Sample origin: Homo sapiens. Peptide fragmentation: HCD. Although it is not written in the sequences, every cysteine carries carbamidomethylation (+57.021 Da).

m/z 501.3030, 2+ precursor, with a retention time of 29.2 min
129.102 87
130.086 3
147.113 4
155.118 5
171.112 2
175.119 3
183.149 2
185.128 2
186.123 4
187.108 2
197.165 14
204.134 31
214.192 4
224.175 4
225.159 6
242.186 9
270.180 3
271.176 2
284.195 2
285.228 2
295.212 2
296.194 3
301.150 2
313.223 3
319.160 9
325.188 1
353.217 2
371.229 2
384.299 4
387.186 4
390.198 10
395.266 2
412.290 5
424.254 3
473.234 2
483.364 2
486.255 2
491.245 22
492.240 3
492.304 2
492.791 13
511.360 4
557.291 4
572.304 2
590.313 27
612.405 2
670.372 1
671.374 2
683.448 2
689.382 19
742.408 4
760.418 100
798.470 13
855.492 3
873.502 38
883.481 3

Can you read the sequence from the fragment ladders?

Precursor record: m/z 501.3030 | charge 2+ | neutral mass 1000.591 Da.

y series, read from the C-terminus, beginning at water plus a proton (19.018):
y1 147.113: +128.095 = K
y2 204.134: +57.021 = G
y3 319.160: +115.026 = D
y4 390.198: +71.038 = A
y5 491.245: +101.047 = T
y6 590.313: +99.068 = V
y7 689.382: +99.069 = V
y8 760.418: +71.036 = A
y9 873.502: +113.084 = L/I
Going from the last y ion to the whole peptide (MH+): 128.10 = K

b ladder from the N-terminus, baseline proton = 1.007:
b2 242.186: +241.179 = a gap (could be K + L/I, in either order)
b3 313.223: +71.037 = A
b4 412.290: +99.067 = V
b5 511.360: +99.070 = V
b6 612.405: +101.045 = T
b7 683.448: +71.043 = A
b8 798.470: +115.022 = D
b9 855.492: +57.022 = G
How far from the last b ion to MH+ minus water? 128.10 = K

Peptide match KIAVVTADGK; calc. mass 1000.592 Da. Telling L from I takes more than these masses.

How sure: 0.99
Peak identities:
129.102,y1-H2O+
130.086,y1-NH3+
147.113,y1+
171.112,int AV
185.128,int IA
186.123,y2-H2O+
187.108,y2-NH3+
204.134,y2+
214.192,a2+
224.175,b2-H2O+
225.159,b2-NH3+
242.186,b2+
270.180,int AVV
284.195,int IAV
285.228,a3+
295.212,b3-H2O+
296.194,b3-NH3+
301.150,y3-H2O+
313.223,b3+
319.160,y3+
371.229,int AVVT
384.299,a4+
387.186,int VTAD
390.198,y4+
395.266,b4-NH3+
412.290,b4+
473.234,y5-H2O+
483.364,a5+
491.245,y5+
492.791,precursor-NH3++
511.360,b5+
572.304,y6-H2O+
590.313,y6+
612.405,b6+
671.374,y7-H2O+
683.448,b7+
689.382,y7+
742.408,y8-H2O+
760.418,y8+
798.470,b8+
855.492,b9+
873.502,y9+